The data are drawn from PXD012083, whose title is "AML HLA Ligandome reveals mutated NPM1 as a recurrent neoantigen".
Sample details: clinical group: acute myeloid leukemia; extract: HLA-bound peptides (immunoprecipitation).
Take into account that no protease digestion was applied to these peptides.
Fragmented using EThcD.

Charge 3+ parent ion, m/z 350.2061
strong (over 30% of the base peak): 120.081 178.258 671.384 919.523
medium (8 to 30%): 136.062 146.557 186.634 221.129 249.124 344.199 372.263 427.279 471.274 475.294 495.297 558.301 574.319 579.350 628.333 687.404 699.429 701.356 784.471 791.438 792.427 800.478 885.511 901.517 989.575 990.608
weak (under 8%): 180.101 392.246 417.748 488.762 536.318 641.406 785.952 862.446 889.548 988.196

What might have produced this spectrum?
FTILSDPKK (99%)

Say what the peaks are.
120.081 (imm. F); 186.634 (y3++); 221.129 (a2); 249.124 (b2); 372.263 (y3); 471.274 (z4); 475.294 (b4); 558.301 (z5); 574.319 (y5); 579.350 (c5); 671.384 (z6); 687.404 (y6); 784.471 (z7); 791.438 (c7); 800.478 (y7); 885.511 (z8); 919.523 (c8)